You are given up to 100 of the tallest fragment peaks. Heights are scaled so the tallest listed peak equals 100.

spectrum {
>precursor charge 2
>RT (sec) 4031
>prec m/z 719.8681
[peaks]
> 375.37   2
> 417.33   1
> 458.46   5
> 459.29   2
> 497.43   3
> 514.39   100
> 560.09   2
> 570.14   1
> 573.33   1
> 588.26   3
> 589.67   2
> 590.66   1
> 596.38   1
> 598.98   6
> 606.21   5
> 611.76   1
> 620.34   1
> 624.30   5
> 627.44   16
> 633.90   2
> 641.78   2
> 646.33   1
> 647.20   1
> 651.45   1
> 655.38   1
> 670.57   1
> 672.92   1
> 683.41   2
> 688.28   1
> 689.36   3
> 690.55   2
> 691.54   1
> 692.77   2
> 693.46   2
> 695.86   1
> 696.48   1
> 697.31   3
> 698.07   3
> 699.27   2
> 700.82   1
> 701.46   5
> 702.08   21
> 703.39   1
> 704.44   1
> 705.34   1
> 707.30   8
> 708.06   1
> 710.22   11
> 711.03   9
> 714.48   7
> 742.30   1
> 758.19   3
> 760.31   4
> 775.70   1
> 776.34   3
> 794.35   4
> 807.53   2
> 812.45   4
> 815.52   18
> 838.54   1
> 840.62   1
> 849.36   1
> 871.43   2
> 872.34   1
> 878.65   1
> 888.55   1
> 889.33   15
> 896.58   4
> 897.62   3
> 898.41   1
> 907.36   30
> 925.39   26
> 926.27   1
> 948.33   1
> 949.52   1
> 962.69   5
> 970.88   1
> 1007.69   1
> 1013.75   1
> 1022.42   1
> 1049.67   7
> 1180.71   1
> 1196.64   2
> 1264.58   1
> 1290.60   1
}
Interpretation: ELFSFTSLPNQR, 99%
Matched intensity: 60%
Measured neutral mass: 1437.722 Da
Fragment assignments: 497.43 is y4-NH3, 514.39 is y4, 598.98 is y10(2+), 606.21 is b5-H2O, 624.30 is b5, 627.44 is y5, 707.30 is b6-H2O, 714.48 is y6, 794.35 is b7-H2O, 812.45 is b7, 815.52 is y7, 907.36 is b8-H2O, 925.39 is b8, 926.27 is b8 13C, 962.69 is y8, 1049.67 is y9, 1196.64 is y10

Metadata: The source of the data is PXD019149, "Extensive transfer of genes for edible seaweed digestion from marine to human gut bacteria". The sample was prepared from Bacteroides thetaiotaomicron. The sample: strain: 3731. Enzyme: trypsin. Recorded with CID fragmentation (instrument: LTQ Orbitrap Classic). The fragment scans are low resolution (about ±0.5 m/z).